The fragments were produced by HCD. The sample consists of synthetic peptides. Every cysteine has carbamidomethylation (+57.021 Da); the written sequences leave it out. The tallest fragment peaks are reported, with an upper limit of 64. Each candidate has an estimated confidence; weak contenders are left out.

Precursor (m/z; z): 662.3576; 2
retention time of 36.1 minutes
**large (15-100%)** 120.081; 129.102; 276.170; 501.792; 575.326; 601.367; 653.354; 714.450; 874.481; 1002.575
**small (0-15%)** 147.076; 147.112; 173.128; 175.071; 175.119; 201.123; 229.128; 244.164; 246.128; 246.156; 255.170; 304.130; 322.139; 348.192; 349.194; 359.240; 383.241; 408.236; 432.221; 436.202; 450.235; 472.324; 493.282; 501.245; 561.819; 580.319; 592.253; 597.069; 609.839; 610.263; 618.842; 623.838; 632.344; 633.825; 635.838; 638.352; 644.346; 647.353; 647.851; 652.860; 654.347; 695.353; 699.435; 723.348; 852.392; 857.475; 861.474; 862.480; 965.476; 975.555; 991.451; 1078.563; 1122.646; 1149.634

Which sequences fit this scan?
* SSFKCIELIAR (prob. 99%)

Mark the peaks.
175.119 -> y1; 246.156 -> y2; 359.240 -> y3; 472.324 -> y4; 601.367 -> y5; 714.450 -> y6; 874.481 -> y7; 1002.575 -> y8; 501.792 -> y8++; 1149.634 -> y9; 575.326 -> y9++; 618.842 -> y10++; 175.071 -> b2; 322.139 -> b3; 450.235 -> b4; 610.263 -> b5; 723.348 -> b6; 852.392 -> b7; 965.476 -> b8; 1078.563 -> b9; 229.128 -> y2-NH3; 493.282 -> y8-NH3++; 609.839 -> y10-H2O++; 304.130 -> b3-H2O; 432.221 -> b4-H2O; 592.253 -> b5-H2O; 147.076 -> a2; 695.353 -> a6; 653.354 -> parent-H2O++; 276.170 -> internal FK; 436.202 -> internal FKC; 120.081 -> F immonium